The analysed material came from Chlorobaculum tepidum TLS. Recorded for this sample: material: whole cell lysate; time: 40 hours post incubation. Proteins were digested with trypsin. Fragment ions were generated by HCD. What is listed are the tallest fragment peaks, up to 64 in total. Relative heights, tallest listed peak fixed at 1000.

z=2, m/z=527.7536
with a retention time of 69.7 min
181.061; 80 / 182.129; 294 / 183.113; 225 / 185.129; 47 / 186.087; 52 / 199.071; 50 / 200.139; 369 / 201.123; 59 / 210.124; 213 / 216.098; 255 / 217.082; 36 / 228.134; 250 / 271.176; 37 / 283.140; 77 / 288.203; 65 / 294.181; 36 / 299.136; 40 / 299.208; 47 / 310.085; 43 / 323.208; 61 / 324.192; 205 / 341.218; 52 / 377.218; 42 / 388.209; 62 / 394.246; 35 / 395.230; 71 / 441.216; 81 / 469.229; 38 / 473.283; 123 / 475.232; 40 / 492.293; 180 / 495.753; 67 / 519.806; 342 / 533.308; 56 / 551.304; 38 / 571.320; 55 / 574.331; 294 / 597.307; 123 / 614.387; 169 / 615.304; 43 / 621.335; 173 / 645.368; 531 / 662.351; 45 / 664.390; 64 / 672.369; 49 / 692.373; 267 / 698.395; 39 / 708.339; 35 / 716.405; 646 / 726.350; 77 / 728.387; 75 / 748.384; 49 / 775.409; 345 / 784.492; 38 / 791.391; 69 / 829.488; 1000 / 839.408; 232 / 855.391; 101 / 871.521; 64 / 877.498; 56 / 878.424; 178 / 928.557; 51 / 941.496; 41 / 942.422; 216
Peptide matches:
#1 SQM(ox)AEGFLR (90%)
Modifications: oxidation on M3 | Calculated mass: 1053.4913 Da | Precursor mass error: +1.2 ppm | Bonds covered: 5 of 8 | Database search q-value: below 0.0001 | From protein: Arsenate reductase (arsC, Q8KBQ9) | Protein's organism: Chlorobaculum tepidum | Residues whose order the peaks leave open: S1-Q2, G6-F7, L8-R9
Ion assignments: 775.409 is y7-CH4SO, 692.373 is y6, 216.098 is b2, 839.408 is y7, 492.293 is y4, 621.335 is y5, 495.753 is p-CH4SO^2, 288.203 is y2, 199.071 is b2-NH3, 475.232 is y8-H2O^2, 299.136 is b3-CH4SO, 271.176 is y2-NH3